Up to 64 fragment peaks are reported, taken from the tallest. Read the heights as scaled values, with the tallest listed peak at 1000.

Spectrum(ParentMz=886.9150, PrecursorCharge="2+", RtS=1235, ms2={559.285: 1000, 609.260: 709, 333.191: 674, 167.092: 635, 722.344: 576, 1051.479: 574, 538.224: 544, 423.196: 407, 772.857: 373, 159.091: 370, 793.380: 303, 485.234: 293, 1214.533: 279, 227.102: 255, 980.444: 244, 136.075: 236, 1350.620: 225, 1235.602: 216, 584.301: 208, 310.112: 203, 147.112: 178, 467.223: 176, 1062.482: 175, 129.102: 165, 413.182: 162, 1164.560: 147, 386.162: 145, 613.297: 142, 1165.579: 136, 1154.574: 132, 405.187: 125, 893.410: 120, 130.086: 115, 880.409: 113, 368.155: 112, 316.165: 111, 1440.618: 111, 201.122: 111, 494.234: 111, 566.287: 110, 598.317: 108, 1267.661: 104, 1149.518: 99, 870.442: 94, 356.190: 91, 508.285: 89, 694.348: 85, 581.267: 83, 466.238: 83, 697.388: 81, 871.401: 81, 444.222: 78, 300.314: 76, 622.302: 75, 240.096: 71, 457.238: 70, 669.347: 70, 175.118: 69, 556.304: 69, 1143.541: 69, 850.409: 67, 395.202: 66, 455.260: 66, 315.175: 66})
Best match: DLH(cam)DAIASGNYPEWK [0.70]; else none of these [0.30]
Precursor neutral mass: 1771.815 Da
Marked peaks:
mz,ion
129.10,y1-H2O
130.09,y1-NH3
136.08,Y immonium
147.11,y1
159.09,W immonium
201.12,a2
227.10,int(PE)
310.11,int(H(cam)D)
316.17,y2-NH3
333.19,y2
395.20,a3
405.19,b3-H2O
413.18,int(PEW)
423.20,b3
444.22,y3-H2O
494.23,int(LH(cam)DA)
538.22,b4
559.29,y4
581.27,a5
609.26,b5
694.35,a6
722.34,b6
772.86,y13²⁺
793.38,b7
880.41,b8
893.41,y7
980.44,y8
1051.48,b10
1164.56,y10
1214.53,b11
1235.60,y11
1350.62,y12

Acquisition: Species: Arabidopsis thaliana. Conditions of this sample: material: anthers; time: flower stage 12-15; extract: immunoprecipitate. The protease here was trypsin. Acquisition: HCD on LTQ.